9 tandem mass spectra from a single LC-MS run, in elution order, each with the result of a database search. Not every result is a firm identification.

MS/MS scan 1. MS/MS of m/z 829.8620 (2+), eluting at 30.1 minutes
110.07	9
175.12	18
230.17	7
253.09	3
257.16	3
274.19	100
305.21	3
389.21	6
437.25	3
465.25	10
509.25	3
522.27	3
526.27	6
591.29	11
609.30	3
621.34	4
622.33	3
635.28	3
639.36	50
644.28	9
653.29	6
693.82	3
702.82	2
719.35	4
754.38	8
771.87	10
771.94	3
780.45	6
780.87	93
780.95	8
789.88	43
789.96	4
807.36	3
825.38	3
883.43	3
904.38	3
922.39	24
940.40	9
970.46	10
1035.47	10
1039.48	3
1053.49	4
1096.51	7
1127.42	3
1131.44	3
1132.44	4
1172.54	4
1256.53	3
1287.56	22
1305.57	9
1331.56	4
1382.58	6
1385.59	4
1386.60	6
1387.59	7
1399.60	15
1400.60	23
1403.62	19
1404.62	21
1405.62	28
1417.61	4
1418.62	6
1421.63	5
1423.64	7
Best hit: (+304.21)-C(+57.02)GS(+79.97)SEDLHDVR
Confidence: 85%
Competing matches: (+304.21)-C(+57.02)GSS(+79.97)EDLHDVR (15%)
Residues whose order the peaks leave open: none
Fragment matches (top candidate): immonium H 110.07, y1 175.12, internal HD 253.09, y2-NH3 257.16, y2 274.19, cleaved tag 305.21, y3 389.21, a1 437.25, b1 465.25, y4-NH3 509.25, b2 522.27, y4 526.27, b3-H3PO4 591.29, y5-H2O 621.34, y5-NH3 622.33, y5 639.36, b9-H3PO4++ 644.28, b10-H3PO4++ 693.82, y6 754.38, precursor-H3PO4++ 780.87, b5-H3PO4 807.36, y7 883.43, b6-H3PO4 922.39, y8 970.46, b7-H3PO4 1035.47, y9-H3PO4 1039.48, y10-H3PO4 1096.51, b8-H3PO4 1172.54, b9-H3PO4 1287.56

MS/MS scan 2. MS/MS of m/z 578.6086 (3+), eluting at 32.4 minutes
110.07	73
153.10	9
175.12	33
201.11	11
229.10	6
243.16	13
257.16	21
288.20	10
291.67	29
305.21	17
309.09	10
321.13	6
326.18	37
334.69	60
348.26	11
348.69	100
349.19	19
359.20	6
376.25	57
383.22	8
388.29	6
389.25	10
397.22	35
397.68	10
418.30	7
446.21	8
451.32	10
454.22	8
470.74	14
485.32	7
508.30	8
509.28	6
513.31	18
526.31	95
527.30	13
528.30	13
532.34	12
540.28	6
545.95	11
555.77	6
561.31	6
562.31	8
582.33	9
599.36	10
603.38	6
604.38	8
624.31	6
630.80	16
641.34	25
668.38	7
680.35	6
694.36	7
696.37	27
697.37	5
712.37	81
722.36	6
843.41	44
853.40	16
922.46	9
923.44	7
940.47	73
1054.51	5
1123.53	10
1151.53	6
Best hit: (+304.21)-AHS(+79.97)NPMADHTLR
Confidence: 99%
Residues whose order the peaks leave open: none
Fragment matches: immonium H 110.07, y1 175.12, internal PM-CO 201.11, internal PM 229.10, b2++ 257.16, y2 288.20, b3-H3PO4++ 291.67, cleaved tag 305.21, a1 348.26, b4-H3PO4++ 348.69, b1 376.25, y3 389.25, b5-H3PO4++ 397.22, b4++ 397.68, b5++ 446.21, y8++ 470.74, a2 485.32, y4-H2O 508.30, y4-NH3 509.28, b2 513.31, y4 526.31, precursor-H3PO4+++ 545.95, b8-H3PO4++ 555.77, b3-H3PO4 582.33, y5-NH3 624.31, y11-H3PO4++ 630.80, y5 641.34, y6-H2O 694.36, b4-H3PO4 696.37, y6 712.37, y7 843.41, y8-H2O 922.46, y8-NH3 923.44, y8 940.47, y9 1054.51, y10-H3PO4 1123.53

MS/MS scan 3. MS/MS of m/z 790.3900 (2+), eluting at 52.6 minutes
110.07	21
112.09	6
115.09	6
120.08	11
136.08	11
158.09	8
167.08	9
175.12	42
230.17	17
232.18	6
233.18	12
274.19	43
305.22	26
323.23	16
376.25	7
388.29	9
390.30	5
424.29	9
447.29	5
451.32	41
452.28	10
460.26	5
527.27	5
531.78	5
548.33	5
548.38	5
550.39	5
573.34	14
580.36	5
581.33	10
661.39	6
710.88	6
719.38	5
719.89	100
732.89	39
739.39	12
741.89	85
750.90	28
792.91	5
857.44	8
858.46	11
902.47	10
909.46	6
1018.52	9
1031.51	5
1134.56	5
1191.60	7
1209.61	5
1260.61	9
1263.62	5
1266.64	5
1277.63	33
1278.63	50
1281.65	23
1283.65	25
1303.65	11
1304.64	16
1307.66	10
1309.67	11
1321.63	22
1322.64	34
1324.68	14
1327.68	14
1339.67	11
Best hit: (+304.21)-FEGTTS(+79.97)LGEVR
Confidence: 70%
Competing matches: (+304.21)-FEGTT(+79.97)SLGEVR (25%)
Fragment matches (top candidate): immonium R-NH3 112.09, immonium F 120.08, y1-NH3 158.09, y1 175.12, y2 274.19, cleaved tag 305.22, a1 424.29, b1 452.28, y4 460.26, y5 573.34, b2 581.33, b4 739.39, b6-H3PO4 909.46

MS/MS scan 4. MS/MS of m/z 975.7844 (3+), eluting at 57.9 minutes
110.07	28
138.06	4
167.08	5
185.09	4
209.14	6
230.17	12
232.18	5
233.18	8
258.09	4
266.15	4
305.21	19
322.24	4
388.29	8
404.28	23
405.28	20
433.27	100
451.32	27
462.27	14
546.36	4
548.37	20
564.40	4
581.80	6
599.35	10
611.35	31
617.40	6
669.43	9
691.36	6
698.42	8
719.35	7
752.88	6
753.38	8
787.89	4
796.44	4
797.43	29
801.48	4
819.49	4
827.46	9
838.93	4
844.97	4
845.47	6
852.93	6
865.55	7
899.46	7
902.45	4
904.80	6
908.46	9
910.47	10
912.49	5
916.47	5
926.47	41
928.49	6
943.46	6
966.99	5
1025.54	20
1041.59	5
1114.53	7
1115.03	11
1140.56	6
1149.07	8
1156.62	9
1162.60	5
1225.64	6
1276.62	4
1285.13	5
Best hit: (+304.21)-QPS(+79.97)VETLDS(+79.97)PTGSHVEWC(+57.02)K(+304.21)
Confidence: 55%
Competing matches: (+304.21)-QPSVET(+79.97)LDS(+79.97)PTGSHVEWC(+57.02)K(+304.21) (45%)
Fragment matches (top candidate): immonium H 110.07, cleaved tag 305.21, a1 405.28, b1 433.27, y1 451.32, y6++ 581.80, b3-H3PO4 599.35, y2 611.35, b4-H3PO4 698.42, y10++ 752.88, y10++ isotope 753.38, y3 797.43, b5-H3PO4 827.46, y4-H2O 908.46, y4 926.47, y5 1025.54, b7-H3PO4 1041.59, b8-H3PO4 1156.62, y6 1162.60

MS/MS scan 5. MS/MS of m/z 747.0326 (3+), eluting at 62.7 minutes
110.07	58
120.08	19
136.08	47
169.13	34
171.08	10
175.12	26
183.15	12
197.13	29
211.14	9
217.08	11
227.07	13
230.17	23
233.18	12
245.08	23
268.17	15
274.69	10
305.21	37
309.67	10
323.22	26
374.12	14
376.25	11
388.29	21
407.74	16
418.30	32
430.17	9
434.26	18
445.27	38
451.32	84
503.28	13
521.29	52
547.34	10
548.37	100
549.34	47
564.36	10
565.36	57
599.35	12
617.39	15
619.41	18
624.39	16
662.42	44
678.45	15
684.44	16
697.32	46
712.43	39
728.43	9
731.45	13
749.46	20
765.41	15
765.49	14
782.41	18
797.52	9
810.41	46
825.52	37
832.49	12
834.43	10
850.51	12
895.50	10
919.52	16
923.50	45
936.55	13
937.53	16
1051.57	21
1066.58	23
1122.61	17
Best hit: (+304.21)-LMLSTSEYS(+79.97)QS(+79.97)PK(+304.21)
Confidence: 85%
Competing matches: (+304.21)-LMLSTSEY(+79.97)SQS(+79.97)PK(+304.21) (5%)
Residues whose order the peaks leave open: Y8-S11
Fragment matches (top candidate): immonium Y 136.08, y2++ 274.69, cleaved tag 305.21, b1 418.30, y1 451.32, y2 548.37, b2 549.34, y3-H3PO4 617.39, b3 662.42, b4-H2O 731.45, b4 749.46, b5-H2O 832.49, b5 850.51, b6-H2O 919.52, b6 937.53, b7 1066.58

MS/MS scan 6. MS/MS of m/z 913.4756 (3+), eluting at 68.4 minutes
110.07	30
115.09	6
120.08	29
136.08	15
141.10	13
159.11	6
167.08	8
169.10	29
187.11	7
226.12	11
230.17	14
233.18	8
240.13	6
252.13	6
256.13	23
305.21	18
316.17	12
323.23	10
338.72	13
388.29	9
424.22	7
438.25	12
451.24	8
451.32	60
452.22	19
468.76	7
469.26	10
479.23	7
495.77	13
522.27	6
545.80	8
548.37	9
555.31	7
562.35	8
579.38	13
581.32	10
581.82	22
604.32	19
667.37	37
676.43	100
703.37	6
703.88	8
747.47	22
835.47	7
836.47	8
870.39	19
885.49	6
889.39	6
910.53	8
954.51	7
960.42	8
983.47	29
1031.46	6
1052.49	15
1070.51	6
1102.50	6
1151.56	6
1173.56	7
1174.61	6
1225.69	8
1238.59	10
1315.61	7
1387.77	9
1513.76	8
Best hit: (+42.01)-AAPRPS(+79.97)PAISVSVSAPAFYAPQK(+304.21)
Confidence: 99%
Residues whose order the peaks leave open: A1-R4, P5-A8, V11-A15, P16-F18
Fragment matches: immonium F 120.08, immonium Y 136.08, internal AP-CO 141.10, internal SV-CO 159.11, b2-H2O 167.08, internal AP 169.10, internal SV 187.11, internal PQ 226.12, internal APA 240.13, internal SAP 256.13, cleaved tag 305.21, internal PAF 316.17, y3++ 338.72, b4 438.25, y1 451.32, internal PAFY 479.23, y2-NH3 562.35, y2 579.38, b6-H3PO4 604.32, y3 676.43, y4 747.47, b8 870.39, b9-H3PO4 885.49, y5 910.53, b9 983.47, b10-H2O 1052.49, b10 1070.51, b11-H2O 1151.56, y8 1225.69, b12-H2O 1238.59

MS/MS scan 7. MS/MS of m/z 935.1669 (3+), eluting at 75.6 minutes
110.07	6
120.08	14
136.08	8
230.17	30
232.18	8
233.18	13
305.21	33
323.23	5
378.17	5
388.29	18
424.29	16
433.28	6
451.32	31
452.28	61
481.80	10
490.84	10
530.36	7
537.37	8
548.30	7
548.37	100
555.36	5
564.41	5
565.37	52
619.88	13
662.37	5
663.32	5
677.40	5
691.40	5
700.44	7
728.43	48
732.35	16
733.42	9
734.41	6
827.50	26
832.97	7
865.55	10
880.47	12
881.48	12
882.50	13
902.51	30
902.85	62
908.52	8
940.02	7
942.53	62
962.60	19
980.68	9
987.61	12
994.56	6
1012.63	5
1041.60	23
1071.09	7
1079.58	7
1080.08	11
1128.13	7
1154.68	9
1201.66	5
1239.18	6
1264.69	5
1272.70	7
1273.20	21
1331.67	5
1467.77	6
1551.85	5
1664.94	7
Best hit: (+304.21)-FIYVDVLS(+79.97)EDEEK(+304.21)PK(+304.21)
Confidence: 90%
Residues whose order the peaks leave open: S8-E9
Fragment matches: immonium F 120.08, immonium Y 136.08, cleaved tag 305.21, internal YVD 378.17, a1 424.29, y1 451.32, b1 452.28, y3++ 490.84, y2-H2O 530.36, a2 537.37, y2 548.37, y4++ 555.36, b2 565.37, y5++ 619.88, y6++ 677.40, internal EEK(+304.21) 691.40, a3 700.44, b3 728.43, b4 827.50, y9-H3PO4++ 832.97, y10-H3PO4++ 882.50, precursor-H3PO4+++ 902.51, precursor-H3PO4+++ isotope 902.85, y11-H3PO4++ 940.02, b5 942.53, y3 980.68, b6 1041.60, y13-H3PO4++ 1071.09, b13-H3PO4++ 1079.58, b13-H3PO4++ isotope 1080.08, b7 1154.68, b10-H3PO4 1467.77, y8-H3PO4 1551.85, y9-H3PO4 1664.94

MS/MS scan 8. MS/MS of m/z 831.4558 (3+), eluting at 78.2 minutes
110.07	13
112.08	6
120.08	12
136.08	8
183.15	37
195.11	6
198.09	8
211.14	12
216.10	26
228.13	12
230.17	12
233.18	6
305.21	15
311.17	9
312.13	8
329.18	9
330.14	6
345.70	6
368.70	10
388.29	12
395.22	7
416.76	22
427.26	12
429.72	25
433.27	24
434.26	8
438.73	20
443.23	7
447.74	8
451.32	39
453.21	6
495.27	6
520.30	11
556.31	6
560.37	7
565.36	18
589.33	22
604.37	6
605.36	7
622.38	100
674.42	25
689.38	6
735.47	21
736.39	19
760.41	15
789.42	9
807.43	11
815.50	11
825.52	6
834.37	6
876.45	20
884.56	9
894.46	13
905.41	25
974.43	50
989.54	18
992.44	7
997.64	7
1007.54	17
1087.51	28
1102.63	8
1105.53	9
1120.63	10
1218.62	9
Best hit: (+304.21)-QSS(+79.97)FASLLNTNIPIGNK(+304.21)
Confidence: 95%
Residues whose order the peaks leave open: S3-F4, N9-I12
Fragment matches: immonium F 120.08, internal IP-CO 183.15, internal NT-H2O 198.09, internal IP 211.14, internal NT 216.10, internal LN 228.13, cleaved tag 305.21, internal LNT-H2O 311.17, internal NTN-H2O 312.13, internal LNT 329.18, internal NTN 330.14, y5++ 416.76, b1 433.27, internal LNTN 443.23, y1 451.32, b2 520.30, y2 565.36, b3-H3PO4 589.33, y3-H2O 604.37, y3-NH3 605.36, y3 622.38, y4 735.47, b4-H3PO4 736.39, b5-H3PO4 807.43, y5-NH3 815.50, b4 834.37, b6-H3PO4 894.46, b5 905.41, b6-H2O 974.43, b6 992.44, b7-H3PO4 1007.54, b7-H2O 1087.51, b7 1105.53, b8-H3PO4 1120.63, b8 1218.62

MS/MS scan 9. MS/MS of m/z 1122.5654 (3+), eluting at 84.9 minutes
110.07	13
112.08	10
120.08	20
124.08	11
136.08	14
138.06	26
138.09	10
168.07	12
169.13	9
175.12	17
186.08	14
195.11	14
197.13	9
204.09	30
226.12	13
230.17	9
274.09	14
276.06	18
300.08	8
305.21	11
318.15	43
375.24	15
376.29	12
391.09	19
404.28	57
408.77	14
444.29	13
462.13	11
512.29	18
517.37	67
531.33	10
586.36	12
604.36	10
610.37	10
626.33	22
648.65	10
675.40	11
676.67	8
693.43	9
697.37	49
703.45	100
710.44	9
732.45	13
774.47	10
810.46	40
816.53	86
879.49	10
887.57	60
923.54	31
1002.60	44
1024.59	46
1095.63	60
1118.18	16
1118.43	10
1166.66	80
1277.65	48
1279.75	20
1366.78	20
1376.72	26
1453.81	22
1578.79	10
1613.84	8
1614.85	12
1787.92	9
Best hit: (+304.21)-VLWLADC(+57.02)DVSDSSC(+57.02)SSLAATLLANHSLR
Confidence: 99%
Residues whose order the peaks leave open: C7-D8, S10-D11, S26-L27
Fragment matches: immonium H 110.07, y1 175.12, internal DC(+57.02) 276.06, cleaved tag 305.21, y3 375.24, a1 376.29, internal DC(+57.02)D 391.09, b1 404.28, internal ADC(+57.02)D 462.13, y4 512.29, b2 517.37, y5 626.33, y6 697.37, b3 703.45, y7 810.46, b4 816.53, b5 887.57, y8 923.54, b6 1002.60, y9 1024.59, y10 1095.63, y11 1166.66, b8 1277.65, y12 1279.75, y13 1366.78, b9 1376.72, y14 1453.81, b11 1578.79, y15 1613.84, y15 isotope 1614.85, y17 1787.92

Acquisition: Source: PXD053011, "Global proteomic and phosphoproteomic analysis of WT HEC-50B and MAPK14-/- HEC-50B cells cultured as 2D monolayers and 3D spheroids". Source species: Homo sapiens. Proteins were subjected to digestion with trypsin. Tandem mass spectra were obtained on Orbitrap Exploris 480 by means of HCD fragmentation.